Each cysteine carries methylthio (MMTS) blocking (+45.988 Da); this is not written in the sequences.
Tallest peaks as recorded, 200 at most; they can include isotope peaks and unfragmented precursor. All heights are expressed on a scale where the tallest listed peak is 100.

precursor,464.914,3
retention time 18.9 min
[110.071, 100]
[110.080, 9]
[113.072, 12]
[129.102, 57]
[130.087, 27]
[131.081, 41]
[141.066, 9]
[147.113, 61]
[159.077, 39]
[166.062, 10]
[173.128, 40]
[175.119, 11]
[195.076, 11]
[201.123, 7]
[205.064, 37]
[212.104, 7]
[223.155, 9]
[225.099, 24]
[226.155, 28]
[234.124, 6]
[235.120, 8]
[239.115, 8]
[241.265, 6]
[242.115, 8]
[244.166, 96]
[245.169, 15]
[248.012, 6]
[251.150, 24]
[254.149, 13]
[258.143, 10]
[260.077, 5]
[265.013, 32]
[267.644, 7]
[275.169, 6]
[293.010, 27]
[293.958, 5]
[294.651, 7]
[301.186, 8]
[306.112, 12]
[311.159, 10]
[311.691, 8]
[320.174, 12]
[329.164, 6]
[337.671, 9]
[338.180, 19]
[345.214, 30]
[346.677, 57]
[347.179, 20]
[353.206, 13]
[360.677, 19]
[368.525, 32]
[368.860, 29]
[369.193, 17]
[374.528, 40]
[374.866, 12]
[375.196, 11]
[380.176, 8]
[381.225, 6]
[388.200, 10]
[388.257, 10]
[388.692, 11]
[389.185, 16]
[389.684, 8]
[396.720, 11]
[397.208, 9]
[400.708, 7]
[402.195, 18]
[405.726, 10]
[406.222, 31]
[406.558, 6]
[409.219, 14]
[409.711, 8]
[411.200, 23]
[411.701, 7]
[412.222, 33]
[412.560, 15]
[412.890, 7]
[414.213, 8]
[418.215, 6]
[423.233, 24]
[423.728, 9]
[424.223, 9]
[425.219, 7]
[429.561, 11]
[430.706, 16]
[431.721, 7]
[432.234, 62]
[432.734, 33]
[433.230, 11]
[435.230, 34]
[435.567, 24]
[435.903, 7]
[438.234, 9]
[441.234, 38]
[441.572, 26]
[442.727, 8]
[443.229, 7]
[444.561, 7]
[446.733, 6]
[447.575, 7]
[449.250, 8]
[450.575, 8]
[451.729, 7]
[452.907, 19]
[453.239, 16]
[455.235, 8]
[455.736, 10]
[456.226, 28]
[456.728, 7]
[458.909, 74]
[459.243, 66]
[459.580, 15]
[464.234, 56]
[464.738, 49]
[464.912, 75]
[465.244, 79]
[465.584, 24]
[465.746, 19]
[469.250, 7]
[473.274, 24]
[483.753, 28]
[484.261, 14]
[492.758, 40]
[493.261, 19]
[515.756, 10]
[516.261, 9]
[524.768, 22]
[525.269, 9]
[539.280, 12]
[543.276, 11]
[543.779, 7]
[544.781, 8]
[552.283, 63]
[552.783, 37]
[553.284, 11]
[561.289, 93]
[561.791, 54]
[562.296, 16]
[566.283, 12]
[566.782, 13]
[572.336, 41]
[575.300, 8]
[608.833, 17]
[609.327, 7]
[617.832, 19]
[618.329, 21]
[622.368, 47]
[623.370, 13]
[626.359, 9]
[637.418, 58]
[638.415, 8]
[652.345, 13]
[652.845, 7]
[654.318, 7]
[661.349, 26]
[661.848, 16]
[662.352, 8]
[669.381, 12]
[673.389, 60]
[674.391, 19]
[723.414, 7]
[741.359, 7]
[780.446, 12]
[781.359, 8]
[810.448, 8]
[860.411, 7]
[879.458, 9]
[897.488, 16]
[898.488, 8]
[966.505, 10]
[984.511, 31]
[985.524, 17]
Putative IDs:
1. ASLHSSHTVQTPK - 99%
Modified residues: none; Theoretical neutral mass: 1391.7157 Da; Intensity explained: 60%; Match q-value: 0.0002; Taxon: Rattus norvegicus; Precursor neutral mass: 1391.720 Da
Peak identities: 110.071 is Imm-H, 129.102 is y1-H2O, 130.087 is y1-NH3, 131.081 is a2, 141.066 is b2-H2O, 147.113 is y1, 159.077 is b2, 173.128 is int(SL-CO), 201.123 is int(SL), 223.155 is int(LH-CO), 225.099 is int(HS), 226.155 is y2-H2O, 239.115 is int(HT), 244.166 is y2, 245.169 is y2 iso1, 251.150 is int(LH), 254.149 is b3-H2O, 320.174 is int(SLH-H2O), 338.180 is int(SLH), 345.214 is y3, 360.677 is b7++, 374.528 is y10+++, 374.866 is y10+++ iso1, 375.196 is y10+++ iso2, 381.225 is a4, 396.720 is y7-H2O++, 397.208 is y7-NH3++, 402.195 is b8-H2O++, 405.726 is y7++, 409.219 is b4, 411.200 is b8++, 411.701 is b8++ iso1, 412.222 is y11+++, 412.560 is y11+++ iso1, 441.234 is y12+++, 441.572 is y12+++ iso1, 449.250 is y8++, 451.729 is b9-H2O++, 458.909 is precursor-H2O+++, 459.243 is precursor-H2O+++ iso1, 459.580 is precursor-H2O+++ iso2, 464.912 is precursor+++, 465.244 is precursor+++ iso1, 473.274 is y4, 483.753 is y9-H2O++, 492.758 is y9++, 493.261 is y9++ iso1, 515.756 is b10-H2O++, 516.261 is b10-H2O++ iso1, 524.768 is b10++, 525.269 is b10++ iso1, 552.283 is y10-H2O++, 552.783 is y10-H2O++ iso1, 553.284 is y10-H2O++ iso2, 561.289 is y10++, 561.791 is y10++ iso1, 562.296 is y10++ iso2, 566.283 is b11-H2O++, 566.782 is b11-NH3++, 572.336 is y5, 608.833 is y11-H2O++, 609.327 is y11-NH3++, 617.832 is y11++, 618.329 is y11++ iso1, 652.345 is y12-H2O++, 652.845 is y12-H2O++ iso1, 661.349 is y12++, 661.848 is y12++ iso1, 662.352 is y12++ iso2, 673.389 is y6, 674.391 is y6 iso1, 810.448 is y7, 879.458 is y8-H2O, 897.488 is y8, 898.488 is y8 iso1, 966.505 is y9-H2O, 984.511 is y9

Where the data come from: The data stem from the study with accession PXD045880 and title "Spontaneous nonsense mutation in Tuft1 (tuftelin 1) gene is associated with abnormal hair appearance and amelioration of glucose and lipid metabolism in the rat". The sample was sourced from Rattus norvegicus. The peptides come from proteins digested with trypsin. Mass spectrometer Orbitrap Exploris 480, fragmentation HCD.